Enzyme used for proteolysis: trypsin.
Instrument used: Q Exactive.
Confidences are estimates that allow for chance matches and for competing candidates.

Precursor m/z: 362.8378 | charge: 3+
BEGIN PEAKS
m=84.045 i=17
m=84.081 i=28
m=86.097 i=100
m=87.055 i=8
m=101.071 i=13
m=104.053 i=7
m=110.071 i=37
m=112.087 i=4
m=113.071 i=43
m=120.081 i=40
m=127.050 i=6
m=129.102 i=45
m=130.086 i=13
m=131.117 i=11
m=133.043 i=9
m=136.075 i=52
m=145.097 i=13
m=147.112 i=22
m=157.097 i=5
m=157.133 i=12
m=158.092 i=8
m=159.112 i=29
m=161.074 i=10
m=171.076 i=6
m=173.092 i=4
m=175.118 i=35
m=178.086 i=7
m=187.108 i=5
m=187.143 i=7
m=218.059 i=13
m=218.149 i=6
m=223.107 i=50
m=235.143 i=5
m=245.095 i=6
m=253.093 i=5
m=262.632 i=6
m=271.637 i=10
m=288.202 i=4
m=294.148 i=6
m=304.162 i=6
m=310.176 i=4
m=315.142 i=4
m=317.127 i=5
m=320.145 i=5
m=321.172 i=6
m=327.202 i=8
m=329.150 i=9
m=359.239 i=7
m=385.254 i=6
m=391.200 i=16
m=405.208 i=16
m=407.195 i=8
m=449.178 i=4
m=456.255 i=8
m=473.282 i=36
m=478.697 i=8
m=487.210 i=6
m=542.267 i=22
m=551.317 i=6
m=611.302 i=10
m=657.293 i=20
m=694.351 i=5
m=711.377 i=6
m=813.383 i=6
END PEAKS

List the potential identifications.
LC[Carbamidomethyl]GVDHTER (firm)

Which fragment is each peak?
[(84.045, "E-H2O immonium"), (86.097, "L/I immonium"), (110.071, "H immonium"), (112.087, "R-NH3 immonium"), (133.043, "C(cam) immonium"), (158.092, "y1-NH3"), (175.118, "y1"), (262.632, "y4-H2O^2+"), (271.637, "y4^2+"), (304.162, "y2"), (317.127, "int(C[Carbamidomethyl]GV)"), (320.145, "y5-H2O^2+"), (329.150, "y5^2+"), (405.208, "y3"), (407.195, "y7^2+"), (478.697, "y8-NH3^2+"), (487.210, "y8^2+"), (542.267, "y4"), (657.293, "y5"), (813.383, "y7")]

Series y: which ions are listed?
y1, y2, y3, y4, y5, y7 and y8.

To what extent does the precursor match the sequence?
The calculated m/z comes out at 362.8381, for an error of -0.8 ppm.

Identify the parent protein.
protein kinase C (MEDL_52738, A0A8S3U3G8), residues 65 to 73.